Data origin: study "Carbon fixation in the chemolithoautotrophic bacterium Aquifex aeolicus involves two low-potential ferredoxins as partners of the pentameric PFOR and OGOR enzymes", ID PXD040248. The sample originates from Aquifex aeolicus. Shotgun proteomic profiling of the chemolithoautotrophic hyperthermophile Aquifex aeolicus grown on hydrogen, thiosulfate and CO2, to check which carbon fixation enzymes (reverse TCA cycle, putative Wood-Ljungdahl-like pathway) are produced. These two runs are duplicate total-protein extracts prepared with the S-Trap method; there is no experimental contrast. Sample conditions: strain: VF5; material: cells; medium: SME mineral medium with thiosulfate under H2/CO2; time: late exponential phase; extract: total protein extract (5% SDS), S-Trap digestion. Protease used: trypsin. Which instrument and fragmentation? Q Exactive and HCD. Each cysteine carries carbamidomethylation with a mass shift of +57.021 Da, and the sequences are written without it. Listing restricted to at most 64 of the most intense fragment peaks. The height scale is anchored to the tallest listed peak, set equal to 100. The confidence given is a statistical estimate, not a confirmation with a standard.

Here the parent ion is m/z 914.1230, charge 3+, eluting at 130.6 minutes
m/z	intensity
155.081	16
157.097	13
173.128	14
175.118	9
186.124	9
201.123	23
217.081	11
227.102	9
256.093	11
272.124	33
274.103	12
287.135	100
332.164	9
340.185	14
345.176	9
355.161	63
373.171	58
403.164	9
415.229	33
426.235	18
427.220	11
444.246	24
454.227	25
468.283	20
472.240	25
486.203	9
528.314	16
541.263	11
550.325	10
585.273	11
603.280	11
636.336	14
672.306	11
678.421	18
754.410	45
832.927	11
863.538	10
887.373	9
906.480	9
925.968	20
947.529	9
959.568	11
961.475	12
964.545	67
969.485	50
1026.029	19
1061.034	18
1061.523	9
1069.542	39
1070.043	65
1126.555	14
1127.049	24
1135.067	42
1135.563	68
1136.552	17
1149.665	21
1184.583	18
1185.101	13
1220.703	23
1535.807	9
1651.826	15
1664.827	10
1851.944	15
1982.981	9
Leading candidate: VGDTVMSISWEDAEAGKPLPEIKPGN (prob. 99%)
Modified residues: none
Protein match: Large ribosomal subunit protein uL2 (rplB, O66434)
Position in protein: 128-153
Taxon: Aquifex aeolicus
Measured neutral mass: 2739.347 Da
Cleavage: one end was not made by the enzyme
Order taken from the database: V1-G2, D12-E14, G16-K17, P18-L19, P20-E21, P24-N26
Peaks accounted for:
ion	m/z
internal PG	155.08
b2	157.10
internal TV-CO	173.13
internal GK	186.12
internal TV	201.12
internal DT	217.08
internal PE	227.10
internal GDT-H2O	256.09
b3	272.12
internal GDT	274.10
y3	287.14
internal TVM	332.16
internal LPE	340.19
a4	345.18
b4-H2O	355.16
b4	373.17
internal SWE	403.16
y4	415.23
a5	444.25
b5-H2O	454.23
internal PEIK	468.28
b5	472.24
y5	528.31
internal PLPEI	550.33
b6-H2O	585.27
b6	603.28
b7-H2O	672.31
internal PLPEIK	678.42
y7	754.41
y16++	832.93
y17++	925.97
y9	964.55
y18++	969.49
y19++	1026.03
y20-NH3++	1061.03
y20++	1069.54
y20++ iso1	1070.04
y21-NH3++	1126.56
y21-NH3++ iso1	1127.05
y21++	1135.07
y21++ iso1	1135.56
y11	1149.67
y12	1220.70
y15	1535.81